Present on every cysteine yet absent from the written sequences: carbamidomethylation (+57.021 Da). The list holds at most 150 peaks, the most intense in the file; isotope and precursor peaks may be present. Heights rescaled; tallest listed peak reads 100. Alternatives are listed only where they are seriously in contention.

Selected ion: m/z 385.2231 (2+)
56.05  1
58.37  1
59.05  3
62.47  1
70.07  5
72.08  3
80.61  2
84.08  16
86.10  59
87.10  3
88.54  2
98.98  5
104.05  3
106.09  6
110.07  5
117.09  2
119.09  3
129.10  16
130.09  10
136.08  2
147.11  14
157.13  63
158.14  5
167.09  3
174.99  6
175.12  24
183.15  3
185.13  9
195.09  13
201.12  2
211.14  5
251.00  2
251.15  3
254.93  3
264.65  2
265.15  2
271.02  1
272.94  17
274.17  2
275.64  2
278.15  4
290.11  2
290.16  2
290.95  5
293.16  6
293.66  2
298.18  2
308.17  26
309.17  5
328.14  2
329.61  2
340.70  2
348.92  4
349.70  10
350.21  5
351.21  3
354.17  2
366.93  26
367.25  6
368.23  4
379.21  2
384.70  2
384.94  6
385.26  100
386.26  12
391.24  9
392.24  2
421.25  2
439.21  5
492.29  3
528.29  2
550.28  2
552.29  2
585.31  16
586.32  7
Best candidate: ALGHLMK
Estimated confidence: 0.99
Alternatives: none in contention
Theoretical neutral mass: 768.4316 Da
Error: +0.0 ppm
Explained intensity: 54%
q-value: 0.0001
Labelled peaks: a2 157.13, immonium L/I 86.10, int(LGH) 308.17, y5 585.31, immonium K-NH3 84.08, y1-H2O 129.10, y1 147.11, int(GH) 195.09, y6++ 349.70, y1-NH3 130.09, b2 185.13, y3 391.24, y5 isotope 586.32, y5++ 293.16, int(LGH) isotope 309.17, a2 isotope 158.14, immonium H 110.07, int(GHLM) 439.21, y6++ isotope 350.21, y2 278.15, int(HL) 251.15, a4 351.21, b5 492.29, int(GH-CO) 167.09, immonium M 104.05, immonium L/I isotope 87.10, int(LGHL) 421.25, b4 379.21, y5++ isotope 293.66, y3 isotope 392.24, y4 528.29, y4++ 264.65

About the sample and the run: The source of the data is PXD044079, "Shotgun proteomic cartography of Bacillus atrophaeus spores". Sample: Bacillus atrophaeus ATCC 9372. The sample: strain: ATCC 9372; material: spores; extract: SDS-PAGE single band, trypsin digest. The proteins underwent trypsin digestion. Analysis was carried out on Q Exactive HF.